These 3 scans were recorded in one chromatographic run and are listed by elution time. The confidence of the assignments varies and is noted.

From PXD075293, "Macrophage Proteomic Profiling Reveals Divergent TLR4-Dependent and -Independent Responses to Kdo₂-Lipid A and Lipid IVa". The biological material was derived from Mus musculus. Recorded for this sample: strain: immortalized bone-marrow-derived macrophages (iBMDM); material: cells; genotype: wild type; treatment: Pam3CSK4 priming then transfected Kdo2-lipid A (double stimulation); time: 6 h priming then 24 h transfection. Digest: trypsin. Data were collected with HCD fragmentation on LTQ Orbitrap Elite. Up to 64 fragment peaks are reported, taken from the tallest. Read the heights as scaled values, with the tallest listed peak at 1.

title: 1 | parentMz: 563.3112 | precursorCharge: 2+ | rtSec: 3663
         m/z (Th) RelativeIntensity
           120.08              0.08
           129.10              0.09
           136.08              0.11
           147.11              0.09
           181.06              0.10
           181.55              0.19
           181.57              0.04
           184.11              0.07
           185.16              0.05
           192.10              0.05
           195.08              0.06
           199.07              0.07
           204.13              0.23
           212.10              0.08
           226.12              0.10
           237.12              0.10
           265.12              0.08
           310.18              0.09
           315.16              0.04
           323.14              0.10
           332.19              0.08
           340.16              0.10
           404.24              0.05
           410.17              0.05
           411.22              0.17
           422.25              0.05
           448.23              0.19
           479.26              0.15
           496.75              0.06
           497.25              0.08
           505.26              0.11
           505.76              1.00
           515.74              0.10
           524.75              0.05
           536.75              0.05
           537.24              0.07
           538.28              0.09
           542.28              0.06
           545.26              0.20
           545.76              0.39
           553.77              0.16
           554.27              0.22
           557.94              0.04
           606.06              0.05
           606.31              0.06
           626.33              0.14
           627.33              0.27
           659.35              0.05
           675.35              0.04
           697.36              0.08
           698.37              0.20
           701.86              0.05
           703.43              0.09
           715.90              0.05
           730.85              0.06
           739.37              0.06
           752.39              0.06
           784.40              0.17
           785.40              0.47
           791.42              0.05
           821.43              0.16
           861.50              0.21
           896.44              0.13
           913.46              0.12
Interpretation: YTSAGVSITVK (confidence 30%)
Assigned peaks: y1-H2O 129.10, imm(Y) 136.08, y1 147.11, a2 237.12, b2 265.12, y9-H2O++ 422.25, y7 703.43, y9 861.50

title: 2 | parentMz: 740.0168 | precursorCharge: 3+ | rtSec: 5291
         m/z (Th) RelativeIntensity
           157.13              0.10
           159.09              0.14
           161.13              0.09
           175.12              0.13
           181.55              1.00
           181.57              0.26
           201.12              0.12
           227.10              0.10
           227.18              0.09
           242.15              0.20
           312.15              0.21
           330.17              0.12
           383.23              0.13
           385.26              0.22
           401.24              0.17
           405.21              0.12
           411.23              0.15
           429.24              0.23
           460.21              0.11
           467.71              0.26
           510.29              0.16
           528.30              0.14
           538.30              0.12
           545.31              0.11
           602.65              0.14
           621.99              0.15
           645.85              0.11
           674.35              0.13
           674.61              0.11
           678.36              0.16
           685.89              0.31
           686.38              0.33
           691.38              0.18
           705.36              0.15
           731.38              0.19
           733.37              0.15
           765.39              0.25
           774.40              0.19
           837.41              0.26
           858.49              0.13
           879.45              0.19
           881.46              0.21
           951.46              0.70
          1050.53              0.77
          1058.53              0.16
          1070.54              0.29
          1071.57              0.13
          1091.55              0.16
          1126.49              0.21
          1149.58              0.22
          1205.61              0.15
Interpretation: not identified
Seems to contain ions of: ESLVVNYEDLAAR/2 at m/z 739.88, with y1 175.12, b3 330.17, b4 429.24, b5 528.30, y6 674.35, y7 837.41, y8 951.46, y9 1050.53, y10 1149.58

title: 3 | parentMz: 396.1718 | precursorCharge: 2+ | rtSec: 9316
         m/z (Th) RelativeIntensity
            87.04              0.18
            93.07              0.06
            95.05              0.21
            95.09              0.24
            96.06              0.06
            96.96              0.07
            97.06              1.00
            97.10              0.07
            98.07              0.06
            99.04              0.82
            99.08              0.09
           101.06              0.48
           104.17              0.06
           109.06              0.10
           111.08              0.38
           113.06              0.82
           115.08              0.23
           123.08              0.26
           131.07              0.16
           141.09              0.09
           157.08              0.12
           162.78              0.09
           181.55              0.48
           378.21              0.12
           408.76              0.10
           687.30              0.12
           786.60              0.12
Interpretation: unknown